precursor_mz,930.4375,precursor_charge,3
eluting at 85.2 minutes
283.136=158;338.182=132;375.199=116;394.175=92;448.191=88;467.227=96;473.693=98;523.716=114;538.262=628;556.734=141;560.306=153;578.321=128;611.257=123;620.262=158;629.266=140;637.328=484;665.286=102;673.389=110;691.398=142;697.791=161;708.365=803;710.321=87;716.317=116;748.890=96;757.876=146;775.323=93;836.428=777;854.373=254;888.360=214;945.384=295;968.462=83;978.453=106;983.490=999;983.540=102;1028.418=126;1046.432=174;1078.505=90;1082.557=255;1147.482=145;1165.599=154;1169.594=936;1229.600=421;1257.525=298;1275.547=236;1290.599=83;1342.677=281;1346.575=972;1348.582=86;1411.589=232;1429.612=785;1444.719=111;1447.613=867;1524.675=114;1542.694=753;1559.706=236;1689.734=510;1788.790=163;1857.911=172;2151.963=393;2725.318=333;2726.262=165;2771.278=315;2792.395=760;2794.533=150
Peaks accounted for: 338.182 y2 +YR, 467.227 y3 +E, 538.262 y4 +A, 637.328 y5 +V, 708.365 y6 +A, 836.428 y7 +Q, 983.490 y8 +F, 1082.557 y9 +V, 1229.600 y10 +M[+15.9949], 1342.677 y11 +I, 757.876 y13 2+ +AT, 448.191 b4, 611.257 b5 +Y, 888.360 b8 +GGY, 945.384 b9 +G, 1046.432 b10 +T, 523.716 b10 2+, 1147.482 b11 +T, 1275.547 b12 +Q, 1346.575 b13 +A, 1447.613 b14 +T, 854.373 b16 2+ +IM[+15.9949], 1165.599 y10-CH4SO, 748.890 y13-H2O 2+, 1028.418 b10-H2O, 1257.525 b12-H2O, 629.266 b12-H2O 2+, 665.286 b13-NH3 2+, 1429.612 b14-H2O, 1542.694 b15-H2O, 1689.734 b16-H2O, 1788.790 b17-H2O, 283.136 a3
Proposed sequence: [-17.0265]-QQAHYGGYGTTQATIM[+15.9949]VFQAVAEYR 99%
Calculated monoisotopic mass: 2788.2915 Da; Mass error: -0.3 ppm; Share of listed intensity explained: 66%; Backbone bonds with an ion: 18 of 24; Measured neutral mass: 2788.291 Da; Residues the ladder does not order: Q1-H4, G6-Y8, Y24-R25

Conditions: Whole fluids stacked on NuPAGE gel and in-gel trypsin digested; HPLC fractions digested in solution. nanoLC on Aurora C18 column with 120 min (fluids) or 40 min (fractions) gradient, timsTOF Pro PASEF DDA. Proteins were cut into peptides with trypsin. Spectra were acquired on timsTOF Pro.